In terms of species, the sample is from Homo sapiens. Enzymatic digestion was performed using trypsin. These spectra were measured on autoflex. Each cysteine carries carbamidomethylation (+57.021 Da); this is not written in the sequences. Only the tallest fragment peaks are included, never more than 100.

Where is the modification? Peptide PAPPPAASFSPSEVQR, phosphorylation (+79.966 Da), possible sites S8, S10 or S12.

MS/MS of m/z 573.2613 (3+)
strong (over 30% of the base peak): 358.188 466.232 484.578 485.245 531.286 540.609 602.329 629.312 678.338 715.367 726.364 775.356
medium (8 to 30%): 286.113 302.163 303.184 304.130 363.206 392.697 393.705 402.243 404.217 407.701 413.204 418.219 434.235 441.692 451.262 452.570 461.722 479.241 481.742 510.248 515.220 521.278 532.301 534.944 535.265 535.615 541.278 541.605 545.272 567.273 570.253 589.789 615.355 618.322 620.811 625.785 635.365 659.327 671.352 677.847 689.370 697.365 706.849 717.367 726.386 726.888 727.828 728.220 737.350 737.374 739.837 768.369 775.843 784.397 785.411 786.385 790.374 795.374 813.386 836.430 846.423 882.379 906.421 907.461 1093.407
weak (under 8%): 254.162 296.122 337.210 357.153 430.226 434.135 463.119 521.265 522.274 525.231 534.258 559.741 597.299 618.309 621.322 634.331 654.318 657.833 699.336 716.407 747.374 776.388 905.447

Assigned site S10: PAPPPAASFS(+79.97)PSEVQR. S10 fits y7++ at 441.692, b8 at 689.370 and y7 at 882.379; the alternative, S8, fails to. Supporting ion data: y6++ at 358.188, y5 at 618.322 and y6 at 715.367. Fit: S10, not S12.

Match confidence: firm
Assigned peaks:
- 358.188: y6++
- 363.206: b4
- 392.697: y7-H3PO4++
- 402.243: y3
- 413.204: int. PSEV
- 441.692: y7++
- 466.232: y8-H3PO4++
- 515.220: y8++
- 531.286: b6
- 540.609: parent-H3PO4+++
- 545.272: y10-H3PO4++
- 567.273: parent-H2O+++
- 602.329: b7
- 618.322: y5
- 629.312: y12-H3PO4++
- 671.352: b8-H2O
- 677.847: y13-H3PO4++
- 689.370: b8
- 697.365: y6-H2O
- 715.367: y6
- 726.364: y14-H3PO4++
- 775.356: y14++
- 784.397: y7-H3PO4
- 836.430: b9
- 882.379: y7
- 905.447: b10-H3PO4